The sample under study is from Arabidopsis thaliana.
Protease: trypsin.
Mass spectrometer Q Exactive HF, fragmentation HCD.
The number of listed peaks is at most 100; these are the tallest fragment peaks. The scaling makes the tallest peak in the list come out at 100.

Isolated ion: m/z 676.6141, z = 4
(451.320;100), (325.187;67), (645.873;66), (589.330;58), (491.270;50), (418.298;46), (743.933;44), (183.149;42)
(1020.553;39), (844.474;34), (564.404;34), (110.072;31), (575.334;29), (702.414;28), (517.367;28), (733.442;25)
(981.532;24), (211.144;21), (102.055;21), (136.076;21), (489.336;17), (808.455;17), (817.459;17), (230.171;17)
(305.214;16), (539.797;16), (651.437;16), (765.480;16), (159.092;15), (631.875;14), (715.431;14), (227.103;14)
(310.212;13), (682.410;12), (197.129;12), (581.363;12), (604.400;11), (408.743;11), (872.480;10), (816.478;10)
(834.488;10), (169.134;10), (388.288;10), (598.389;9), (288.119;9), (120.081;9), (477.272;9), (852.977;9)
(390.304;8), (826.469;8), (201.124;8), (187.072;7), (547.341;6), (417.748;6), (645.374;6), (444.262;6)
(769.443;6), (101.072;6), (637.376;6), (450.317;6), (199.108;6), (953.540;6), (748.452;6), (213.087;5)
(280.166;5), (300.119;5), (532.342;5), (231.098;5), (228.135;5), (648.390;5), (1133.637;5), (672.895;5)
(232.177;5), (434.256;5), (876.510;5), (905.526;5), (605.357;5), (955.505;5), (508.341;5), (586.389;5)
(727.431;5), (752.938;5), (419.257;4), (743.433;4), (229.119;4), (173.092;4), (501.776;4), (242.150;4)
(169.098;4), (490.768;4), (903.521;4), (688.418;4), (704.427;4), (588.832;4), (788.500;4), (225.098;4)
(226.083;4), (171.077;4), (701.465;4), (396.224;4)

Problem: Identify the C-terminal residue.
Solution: Lysine, i.e. K.

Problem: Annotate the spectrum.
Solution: y1 = 451.320, y2 = 564.404, y3 = 701.465, y4 = 788.500, y5 = 903.521, y9++ = 637.376, y10++ = 672.895, b1 = 418.298, b2 = 581.363, b3 = 682.410, b4 = 769.443, b5 = 826.469, b6 = 955.505, b5-H2O = 808.455, a1 = 390.304, Imm-E = 102.055, Imm-H = 110.072, Imm-Y = 136.076, cleaved tag = 305.214

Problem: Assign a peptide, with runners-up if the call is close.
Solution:
#1 (+304.21)-LYTSGESSTEAGSILDSHLK(+304.21) [99%]

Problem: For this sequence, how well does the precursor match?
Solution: A theoretical m/z of 676.6138 puts the error at +0.5 ppm.